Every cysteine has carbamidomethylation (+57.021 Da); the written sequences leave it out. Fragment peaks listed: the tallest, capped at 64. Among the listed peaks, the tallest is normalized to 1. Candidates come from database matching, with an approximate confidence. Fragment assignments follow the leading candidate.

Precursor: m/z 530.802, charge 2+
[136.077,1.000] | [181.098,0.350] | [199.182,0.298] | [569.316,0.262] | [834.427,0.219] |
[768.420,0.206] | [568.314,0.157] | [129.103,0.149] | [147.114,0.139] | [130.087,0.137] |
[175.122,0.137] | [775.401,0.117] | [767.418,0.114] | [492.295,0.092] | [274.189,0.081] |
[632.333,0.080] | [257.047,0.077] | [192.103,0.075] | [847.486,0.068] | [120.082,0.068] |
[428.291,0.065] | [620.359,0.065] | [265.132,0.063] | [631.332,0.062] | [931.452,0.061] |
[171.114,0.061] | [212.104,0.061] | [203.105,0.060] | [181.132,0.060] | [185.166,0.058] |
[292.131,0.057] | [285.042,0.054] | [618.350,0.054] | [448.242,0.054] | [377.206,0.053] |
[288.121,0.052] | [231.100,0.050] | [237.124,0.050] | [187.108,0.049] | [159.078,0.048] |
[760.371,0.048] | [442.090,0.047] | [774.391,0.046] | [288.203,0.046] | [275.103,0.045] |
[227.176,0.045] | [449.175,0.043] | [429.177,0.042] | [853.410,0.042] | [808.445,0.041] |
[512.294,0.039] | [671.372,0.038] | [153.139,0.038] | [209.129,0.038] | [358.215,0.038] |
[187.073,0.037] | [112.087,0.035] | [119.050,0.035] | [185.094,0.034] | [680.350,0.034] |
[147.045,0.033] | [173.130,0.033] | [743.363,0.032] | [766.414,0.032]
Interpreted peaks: 147.114 y1, 377.206 y3, 448.242 y4, 618.350 y6, 834.427 y8, 227.176 b2, 129.103 y1-H2O, 130.087 y1-NH3, 199.182 a2
Putative peptide: LISEAVATEK
Confidence: 99%
Modified residues: none
Molecular formula: C46H81N11O17
Monoisotopic mass: 1059.5812 Da
Backbone bonds with an ion: 5 of 9
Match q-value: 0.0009
Protein match: RNA polymerase II-associated protein 3 (693089, A0A8R2R2J7)
Organism: Bombyx mori
Neutral mass: 1059.589 Da
Order taken from the database: S3-E4, A5-V6, T8-E9

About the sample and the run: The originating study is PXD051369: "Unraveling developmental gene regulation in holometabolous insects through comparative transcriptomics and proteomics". The sample material stems from Bombyx mori. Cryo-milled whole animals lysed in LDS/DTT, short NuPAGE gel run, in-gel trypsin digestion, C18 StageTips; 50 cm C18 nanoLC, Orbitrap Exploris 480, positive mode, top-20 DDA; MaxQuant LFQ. Conditions of this sample: material: whole animal; time: egg, freshly laid (white); stage: egg. Proteolytic enzyme: trypsin. For these measurements the instrument was Orbitrap Exploris 480 and fragmentation was done by HCD.